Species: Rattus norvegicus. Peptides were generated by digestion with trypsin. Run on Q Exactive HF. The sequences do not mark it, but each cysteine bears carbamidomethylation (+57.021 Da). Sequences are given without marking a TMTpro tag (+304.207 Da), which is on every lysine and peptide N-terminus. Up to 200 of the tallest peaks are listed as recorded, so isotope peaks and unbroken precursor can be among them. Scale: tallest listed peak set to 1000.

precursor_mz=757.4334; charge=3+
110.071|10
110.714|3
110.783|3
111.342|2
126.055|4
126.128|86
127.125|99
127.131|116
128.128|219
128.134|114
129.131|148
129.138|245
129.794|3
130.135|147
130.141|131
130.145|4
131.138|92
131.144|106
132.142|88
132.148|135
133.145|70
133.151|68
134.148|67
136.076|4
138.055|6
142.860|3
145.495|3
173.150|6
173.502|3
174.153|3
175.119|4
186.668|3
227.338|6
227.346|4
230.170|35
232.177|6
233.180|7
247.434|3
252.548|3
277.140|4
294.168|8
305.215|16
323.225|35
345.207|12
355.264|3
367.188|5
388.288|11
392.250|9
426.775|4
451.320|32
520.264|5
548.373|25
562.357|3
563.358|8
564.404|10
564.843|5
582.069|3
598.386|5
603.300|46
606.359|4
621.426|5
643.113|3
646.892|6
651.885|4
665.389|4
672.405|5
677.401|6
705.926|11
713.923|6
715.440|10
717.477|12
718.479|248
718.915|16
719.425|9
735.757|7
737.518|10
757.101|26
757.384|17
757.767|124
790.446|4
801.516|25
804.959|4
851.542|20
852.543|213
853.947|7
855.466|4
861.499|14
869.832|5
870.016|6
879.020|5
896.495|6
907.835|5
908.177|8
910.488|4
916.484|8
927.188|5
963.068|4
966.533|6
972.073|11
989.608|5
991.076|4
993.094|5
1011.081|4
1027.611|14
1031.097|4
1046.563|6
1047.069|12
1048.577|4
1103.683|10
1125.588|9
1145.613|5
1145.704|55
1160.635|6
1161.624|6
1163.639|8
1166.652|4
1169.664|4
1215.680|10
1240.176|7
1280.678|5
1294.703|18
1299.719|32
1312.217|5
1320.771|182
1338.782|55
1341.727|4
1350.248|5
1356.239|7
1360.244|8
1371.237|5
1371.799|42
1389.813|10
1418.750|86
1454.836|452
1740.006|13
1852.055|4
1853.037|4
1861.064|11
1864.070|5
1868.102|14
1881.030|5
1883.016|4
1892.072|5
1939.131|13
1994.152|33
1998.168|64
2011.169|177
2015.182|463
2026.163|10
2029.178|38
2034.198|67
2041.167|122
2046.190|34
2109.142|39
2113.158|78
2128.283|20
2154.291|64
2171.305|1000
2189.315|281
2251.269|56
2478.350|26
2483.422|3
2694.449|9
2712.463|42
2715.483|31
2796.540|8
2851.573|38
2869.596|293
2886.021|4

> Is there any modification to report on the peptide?
Yes, phosphorylation on T7.

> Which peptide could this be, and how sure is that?
KDHRPET[Phospho]PGIK
P(correct): 99%
Could also be: none

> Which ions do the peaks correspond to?
110.071 = H immonium, 126.128 = reporter ion, 127.125 = reporter ion, 127.131 = reporter ion, 128.128 = reporter ion, 128.134 = reporter ion, 129.131 = reporter ion, 129.138 = reporter ion, 130.135 = reporter ion, 130.141 = reporter ion, 130.145 = reporter ion, 131.138 = reporter ion, 131.144 = reporter ion, 132.142 = reporter ion, 132.148 = reporter ion, 133.145 = reporter ion, 133.151 = reporter ion, 134.148 = reporter ion, 305.215 = intact tag, 426.775 = b2++, 451.320 = y1, 520.264 = int. HRPE, 564.404 = y2, 564.843 = b4-NH3++, 621.426 = y3, 677.401 = b6-H2O++, 718.479 = y4, 737.518 = b1, 801.516 = y5-H3PO4, 804.959 = b9-H3PO4++, 852.543 = b2, 853.947 = b9++, 861.499 = b10-H3PO4++, 910.488 = b10++, 989.608 = b3, 1027.611 = y7-H3PO4, 1125.588 = y7, 1145.704 = b4, 1320.771 = y9-H3PO4, 1371.799 = b6, 1418.750 = y9, 1454.836 = b7-H3PO4

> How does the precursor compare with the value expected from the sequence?
Against the calculated m/z of 757.4328, the error is +0.8 ppm.

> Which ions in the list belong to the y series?
y1, y2, y3, y4, y7 and y9.